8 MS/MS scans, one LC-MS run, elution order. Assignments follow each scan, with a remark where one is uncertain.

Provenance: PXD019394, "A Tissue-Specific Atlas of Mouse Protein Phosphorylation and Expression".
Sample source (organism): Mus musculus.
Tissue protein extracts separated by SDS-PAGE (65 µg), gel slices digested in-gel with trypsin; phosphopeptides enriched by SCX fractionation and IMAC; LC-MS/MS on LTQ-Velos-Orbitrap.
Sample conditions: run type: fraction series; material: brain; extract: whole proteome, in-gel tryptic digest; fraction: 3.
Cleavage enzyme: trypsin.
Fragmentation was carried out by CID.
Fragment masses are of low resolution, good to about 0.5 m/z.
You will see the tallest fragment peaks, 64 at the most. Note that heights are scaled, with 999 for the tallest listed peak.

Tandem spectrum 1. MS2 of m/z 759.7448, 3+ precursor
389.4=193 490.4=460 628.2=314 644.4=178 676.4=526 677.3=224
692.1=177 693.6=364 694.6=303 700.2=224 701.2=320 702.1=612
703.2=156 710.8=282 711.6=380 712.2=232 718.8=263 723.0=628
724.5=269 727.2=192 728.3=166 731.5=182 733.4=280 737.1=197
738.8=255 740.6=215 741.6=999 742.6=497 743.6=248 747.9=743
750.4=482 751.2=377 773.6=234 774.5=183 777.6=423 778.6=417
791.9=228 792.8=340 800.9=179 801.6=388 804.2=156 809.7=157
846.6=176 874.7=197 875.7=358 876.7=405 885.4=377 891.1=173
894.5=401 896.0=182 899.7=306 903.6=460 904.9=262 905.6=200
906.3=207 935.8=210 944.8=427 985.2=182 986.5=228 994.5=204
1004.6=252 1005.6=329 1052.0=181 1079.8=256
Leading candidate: LHN[+0.9840]PVVLTPTTVQVTWTVDR [75%] / LHNPVVLTPTTVQ[+0.9840]VTWTVDR [5%]
The peaks do not settle the modification site.
Neutral mass: 2276.213 Da
Interpreted peaks, assuming the first: [(389.4, "y_3"), (490.4, "y_4"), (676.4, "y_5"), (777.6, "y_6"), (876.7, "y_7"), (1004.6, "y_8"), (702.1, "y_12++"), (875.7, "b_8"), (801.6, "b_15++"), (894.5, "b_16++"), (644.4, "b_6-NH3 or y_11-H2O++"), (677.3, "y_5 13C")]

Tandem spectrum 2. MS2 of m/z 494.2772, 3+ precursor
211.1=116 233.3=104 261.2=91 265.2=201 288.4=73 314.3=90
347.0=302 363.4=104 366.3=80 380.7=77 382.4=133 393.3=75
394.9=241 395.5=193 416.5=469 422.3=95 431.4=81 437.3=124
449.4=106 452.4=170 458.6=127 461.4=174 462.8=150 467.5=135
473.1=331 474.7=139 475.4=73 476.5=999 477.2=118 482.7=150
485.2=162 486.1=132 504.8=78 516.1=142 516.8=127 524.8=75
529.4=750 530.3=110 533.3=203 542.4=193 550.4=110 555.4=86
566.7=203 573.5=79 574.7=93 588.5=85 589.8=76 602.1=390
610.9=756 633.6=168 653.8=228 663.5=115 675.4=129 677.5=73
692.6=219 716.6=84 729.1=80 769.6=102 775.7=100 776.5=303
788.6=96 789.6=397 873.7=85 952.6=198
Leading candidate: FIVLSN[+0.9840]NYLQIR [75%] / FIVLSNN[+0.9840]YLQIR [20%]
The peaks do not settle the modification site.
Neutral mass: 1479.810 Da
Interpreted peaks, assuming the first: [(288.4, "y_2"), (416.5, "y_3"), (529.4, "y_4"), (692.6, "y_5"), (347.0, "y_5++"), (461.4, "y_7++"), (504.8, "y_8++"), (610.9, "y_10++"), (261.2, "b_2"), (675.4, "b_6"), (789.6, "b_7"), (952.6, "b_8"), (602.1, "y_10-H2O++"), (542.4, "b_5-H2O"), (233.3, "a_2"), (530.3, "y_4 13C")]

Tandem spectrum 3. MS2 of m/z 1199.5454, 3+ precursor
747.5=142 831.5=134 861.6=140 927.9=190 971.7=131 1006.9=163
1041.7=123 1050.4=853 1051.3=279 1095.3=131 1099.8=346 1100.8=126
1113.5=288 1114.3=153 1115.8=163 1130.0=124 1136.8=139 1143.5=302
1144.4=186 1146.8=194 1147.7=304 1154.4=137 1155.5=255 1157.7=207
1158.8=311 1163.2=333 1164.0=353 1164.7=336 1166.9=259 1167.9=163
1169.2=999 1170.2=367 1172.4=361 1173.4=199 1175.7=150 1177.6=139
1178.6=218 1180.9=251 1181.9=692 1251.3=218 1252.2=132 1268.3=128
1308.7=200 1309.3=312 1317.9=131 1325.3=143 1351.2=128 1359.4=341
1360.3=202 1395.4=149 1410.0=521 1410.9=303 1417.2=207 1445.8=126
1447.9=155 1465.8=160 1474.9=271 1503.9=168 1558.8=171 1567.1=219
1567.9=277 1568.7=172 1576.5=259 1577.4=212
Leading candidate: EEGEGM[+15.9949]ETTDSESVSSAGTHIQSLEQLLSSPDTK isolated at M+1 [85%]
Elemental formula: C145H235N39O65S; Share of listed intensity explained: 27%; Neutral mass: 3595.614 Da (M+1 peak)
Interpreted peaks: [(747.5, "y_7"), (1445.8, "y_13"), (1558.8, "y_14"), (927.9, "y_17++"), (1006.9, "y_19++"), (1050.4, "y_20++"), (1099.8, "y_21++"), (1143.5, "y_22++"), (1251.3, "y_24++"), (1308.7, "y_25++"), (1359.4, "y_26++"), (1410.0, "y_27++"), (1576.5, "y_30++"), (1113.5, "y_32+++"), (1095.3, "b_10")]

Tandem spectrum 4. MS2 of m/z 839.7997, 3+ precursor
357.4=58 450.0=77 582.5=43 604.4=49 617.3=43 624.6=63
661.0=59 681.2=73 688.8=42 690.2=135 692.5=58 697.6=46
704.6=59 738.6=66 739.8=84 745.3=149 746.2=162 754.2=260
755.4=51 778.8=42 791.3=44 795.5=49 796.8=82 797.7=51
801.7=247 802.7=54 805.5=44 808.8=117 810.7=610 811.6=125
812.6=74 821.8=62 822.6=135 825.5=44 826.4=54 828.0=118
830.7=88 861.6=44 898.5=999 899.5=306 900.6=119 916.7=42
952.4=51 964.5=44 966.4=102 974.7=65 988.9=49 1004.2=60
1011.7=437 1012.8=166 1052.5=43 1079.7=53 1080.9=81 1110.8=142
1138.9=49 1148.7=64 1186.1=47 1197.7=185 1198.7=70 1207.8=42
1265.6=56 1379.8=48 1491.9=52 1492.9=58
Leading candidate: LKPC[+71.0371]PAGIIDQLSVIPNSNEPLK [70%]
Neutral mass: 2516.377 Da
Interpreted peaks: [(357.4, "y_3"), (898.5, "y_8"), (450.0, "y_8++"), (1011.7, "y_9"), (1110.8, "y_10"), (1197.7, "y_11"), (1138.9, "y_21++"), (738.6, "b_7"), (964.5, "b_9"), (1079.7, "b_10"), (1207.8, "b_11"), (604.4, "b_11++"), (661.0, "b_12++"), (704.6, "b_13++"), (754.2, "b_14++"), (810.7, "b_15++"), (745.3, "b_14-H2O++"), (801.7, "b_15-H2O++ or y_7"), (899.5, "y_8 13C"), (1012.8, "y_9 13C"), (1198.7, "y_11 13C")]

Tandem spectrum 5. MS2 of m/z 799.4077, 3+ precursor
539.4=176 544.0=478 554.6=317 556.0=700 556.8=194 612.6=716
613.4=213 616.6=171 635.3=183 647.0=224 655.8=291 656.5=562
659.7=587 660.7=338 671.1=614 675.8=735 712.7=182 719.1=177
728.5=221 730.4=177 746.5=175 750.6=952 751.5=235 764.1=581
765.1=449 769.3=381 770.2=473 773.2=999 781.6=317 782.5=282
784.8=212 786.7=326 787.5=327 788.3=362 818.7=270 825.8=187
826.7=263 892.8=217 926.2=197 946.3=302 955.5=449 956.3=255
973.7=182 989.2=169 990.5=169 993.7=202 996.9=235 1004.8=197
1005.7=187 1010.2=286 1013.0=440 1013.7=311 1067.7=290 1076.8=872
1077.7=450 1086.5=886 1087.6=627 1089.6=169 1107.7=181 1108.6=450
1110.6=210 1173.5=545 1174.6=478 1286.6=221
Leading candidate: FPGSVN[+0.9840]SAVLHLSPYVNYQFR [45%] / FPGSVNSAVLHLSPYVN[+0.9840]YQFR [20%]
The peaks do not settle the modification site.
Neutral mass: 2395.201 Da
Interpreted peaks, assuming the first: [(613.4, "y_4"), (1086.5, "y_8"), (1173.5, "y_9"), (1286.6, "y_10"), (769.3, "y_12++"), (818.7, "y_13++"), (1004.8, "y_17++"), (1076.8, "y_19++"), (750.6, "y_20+++"), (1110.6, "b_11"), (556.0, "b_11++"), (612.6, "b_12++"), (655.8, "b_13++"), (892.8, "b_17++"), (647.0, "b_13-H2O++"), (826.7, "b_16-H2O++ or y_6"), (1087.6, "y_8 13C"), (1174.6, "y_9 13C")]

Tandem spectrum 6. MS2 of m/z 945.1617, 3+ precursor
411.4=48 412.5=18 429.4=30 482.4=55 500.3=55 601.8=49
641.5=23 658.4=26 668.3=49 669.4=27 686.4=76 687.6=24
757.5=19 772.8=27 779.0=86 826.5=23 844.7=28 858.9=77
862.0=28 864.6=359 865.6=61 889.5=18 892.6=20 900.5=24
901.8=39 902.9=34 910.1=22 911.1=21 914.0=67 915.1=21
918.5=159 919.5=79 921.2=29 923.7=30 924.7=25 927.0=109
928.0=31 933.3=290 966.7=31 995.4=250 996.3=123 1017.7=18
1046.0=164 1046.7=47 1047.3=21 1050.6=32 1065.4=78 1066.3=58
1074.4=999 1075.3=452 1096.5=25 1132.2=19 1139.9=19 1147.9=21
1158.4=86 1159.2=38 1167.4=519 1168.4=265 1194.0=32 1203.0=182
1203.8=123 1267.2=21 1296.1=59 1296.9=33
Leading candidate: EIWAWGTGC[+57.0215]QLGLITTTFPVTKPQ[+0.9840]K [80%]
Neutral mass: 2832.463 Da
Interpreted peaks: [(1046.7, "y_9"), (995.4, "y_18++"), (1046.0, "y_19++"), (1074.4, "y_20++"), (779.0, "y_21+++"), (1203.0, "y_22++"), (864.6, "y_23+++"), (429.4, "b_3"), (500.3, "b_4"), (686.4, "b_5"), (668.3, "b_5-H2O"), (1158.4, "b_21-H2O++"), (1167.4, "b_21++ or y_21++"), (669.4, "b_5-H2O 13C"), (687.6, "b_5 13C")]

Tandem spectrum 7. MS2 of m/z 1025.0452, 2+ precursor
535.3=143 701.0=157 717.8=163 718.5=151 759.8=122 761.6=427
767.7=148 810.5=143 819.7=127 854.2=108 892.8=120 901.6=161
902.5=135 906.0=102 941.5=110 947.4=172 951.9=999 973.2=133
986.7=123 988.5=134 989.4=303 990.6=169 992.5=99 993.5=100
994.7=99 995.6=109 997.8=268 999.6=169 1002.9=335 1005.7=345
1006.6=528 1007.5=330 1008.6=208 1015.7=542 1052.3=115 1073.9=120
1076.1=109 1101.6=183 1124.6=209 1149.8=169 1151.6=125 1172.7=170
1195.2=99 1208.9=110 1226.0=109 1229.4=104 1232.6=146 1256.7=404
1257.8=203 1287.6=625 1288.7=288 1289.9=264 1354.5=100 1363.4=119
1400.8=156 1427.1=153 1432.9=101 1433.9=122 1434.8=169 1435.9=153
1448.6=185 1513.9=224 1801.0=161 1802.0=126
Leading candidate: RPFGC[+57.0215]AVLSIADLLTGETK isolated at M+1 [99%]
Elemental formula: C90H150N24O28S; Share of listed intensity explained: 35%; Neutral mass: 2048.076 Da (M+1 peak)
Interpreted peaks: [(535.3, "y_5"), (761.6, "y_7"), (947.4, "y_9"), (901.6, "b_8"), (988.5, "b_9"), (1101.6, "b_10"), (1172.7, "b_11"), (1287.6, "b_12"), (1400.8, "b_13"), (1513.9, "b_14"), (1801.0, "b_17"), (951.9, "b_18++"), (1015.7, "precursor-H2O++"), (1288.7, "b_12 13C"), (1802.0, "b_17 13C")]

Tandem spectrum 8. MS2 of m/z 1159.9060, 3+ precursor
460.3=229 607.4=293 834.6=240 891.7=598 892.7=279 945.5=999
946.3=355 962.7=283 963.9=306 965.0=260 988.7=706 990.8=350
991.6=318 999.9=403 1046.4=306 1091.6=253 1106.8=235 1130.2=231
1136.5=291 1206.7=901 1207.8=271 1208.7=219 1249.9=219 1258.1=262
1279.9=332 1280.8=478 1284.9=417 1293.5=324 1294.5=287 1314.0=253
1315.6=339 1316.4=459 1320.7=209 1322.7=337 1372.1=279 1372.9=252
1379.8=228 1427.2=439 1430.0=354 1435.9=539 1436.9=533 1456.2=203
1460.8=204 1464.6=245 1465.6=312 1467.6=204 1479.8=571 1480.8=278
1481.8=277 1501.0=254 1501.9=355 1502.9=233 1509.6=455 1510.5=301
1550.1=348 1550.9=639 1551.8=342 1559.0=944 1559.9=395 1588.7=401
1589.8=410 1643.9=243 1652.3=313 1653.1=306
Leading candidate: GFTGSVADLAFAHLNSPQ[+0.9840]LAC[+57.0215]LDEAGNLFVWR [45%] / GFTGSVADLAFAHLN[+0.9840]SPQLAC[+57.0215]LDEAGNLFVWR [40%]
The peaks do not settle the modification site.
Neutral mass: 3476.696 Da
Interpreted peaks, assuming the first: [(460.3, "y_3"), (607.4, "y_4"), (834.6, "y_6"), (891.7, "y_7"), (962.7, "y_8"), (1091.6, "y_9"), (1206.7, "y_10"), (1479.8, "y_12"), (1550.9, "y_13"), (945.5, "y_16++"), (1046.4, "y_18++"), (1315.6, "y_23++"), (1372.1, "y_24++"), (1430.0, "y_25++"), (1465.6, "y_26++"), (1501.9, "b_15"), (1588.7, "b_16"), (999.9, "b_20++"), (1136.5, "b_22++"), (1322.7, "b_26++"), (1379.8, "b_27++"), (1509.6, "b_29++"), (1652.3, "b_31++"), (1249.9, "b_24-H2O++"), (1314.0, "b_26-H2O++"), (1501.0, "b_29-H2O++"), (892.7, "y_7 13C"), (1207.8, "y_10 13C"), (1480.8, "y_12 13C"), (1502.9, "b_15 13C"), (1551.8, "y_13 13C"), (1589.8, "b_16 13C")]